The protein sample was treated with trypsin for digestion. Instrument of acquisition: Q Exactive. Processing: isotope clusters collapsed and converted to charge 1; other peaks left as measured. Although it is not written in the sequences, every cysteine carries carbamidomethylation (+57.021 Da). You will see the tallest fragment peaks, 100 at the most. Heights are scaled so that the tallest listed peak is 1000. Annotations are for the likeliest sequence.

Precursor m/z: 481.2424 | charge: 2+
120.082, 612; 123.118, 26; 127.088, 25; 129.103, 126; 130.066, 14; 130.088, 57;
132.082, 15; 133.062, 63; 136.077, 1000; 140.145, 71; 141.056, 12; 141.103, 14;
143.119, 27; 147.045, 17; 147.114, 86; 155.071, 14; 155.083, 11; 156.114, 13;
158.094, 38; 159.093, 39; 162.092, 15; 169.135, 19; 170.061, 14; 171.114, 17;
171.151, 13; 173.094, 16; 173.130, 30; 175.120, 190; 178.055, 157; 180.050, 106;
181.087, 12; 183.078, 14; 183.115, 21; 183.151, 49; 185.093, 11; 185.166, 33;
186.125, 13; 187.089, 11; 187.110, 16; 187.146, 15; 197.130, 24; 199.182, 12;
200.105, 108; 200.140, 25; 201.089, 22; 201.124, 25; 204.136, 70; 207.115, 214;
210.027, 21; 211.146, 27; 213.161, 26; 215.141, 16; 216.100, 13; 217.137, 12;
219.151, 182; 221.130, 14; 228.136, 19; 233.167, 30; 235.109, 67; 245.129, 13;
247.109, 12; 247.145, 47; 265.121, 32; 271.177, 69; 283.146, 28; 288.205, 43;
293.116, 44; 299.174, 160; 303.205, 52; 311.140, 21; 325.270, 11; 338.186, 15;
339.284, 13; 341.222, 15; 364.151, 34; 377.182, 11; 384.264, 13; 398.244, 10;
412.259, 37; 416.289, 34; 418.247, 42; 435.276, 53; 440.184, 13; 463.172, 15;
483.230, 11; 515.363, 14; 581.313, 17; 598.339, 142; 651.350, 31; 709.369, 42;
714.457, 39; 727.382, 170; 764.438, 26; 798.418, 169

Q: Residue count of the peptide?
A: Number of residues: 7.

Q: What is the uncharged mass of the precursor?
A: From (m/z − 1.00728) × 2 we get 960.470 Da.

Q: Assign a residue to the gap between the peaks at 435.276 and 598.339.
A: For a gap of 163.063, the match is tyrosine (Y), with residue mass 163.063.

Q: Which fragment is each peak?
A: y1 175.120; y2 288.205; y3 435.276; y4 598.339; y5 727.382; y6 798.418; b2 235.109; b3 364.151; y1-NH3 158.094; y2-NH3 271.177; y3-NH3 418.247; y4-NH3 581.313; y5-H2O 709.369; a2 207.115; int. AE-CO 173.094; int. AE-H2O 183.078; int. AE 201.089; int. EY-CO 265.121; int. YF-CO 283.146; int. EY 293.116; int. YF 311.140; int. EYF 440.184; immonium F 120.082; immonium Y 136.077

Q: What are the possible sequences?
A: YAEYFLR (0.99)

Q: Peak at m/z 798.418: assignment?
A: Peak at m/z 798.418, assigned y6: the last 6 residues (AEYFLR), charge 1+.

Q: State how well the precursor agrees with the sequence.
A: The theoretical m/z is 481.2425, which gives an error of -0.3 ppm.

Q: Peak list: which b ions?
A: b2 and b3.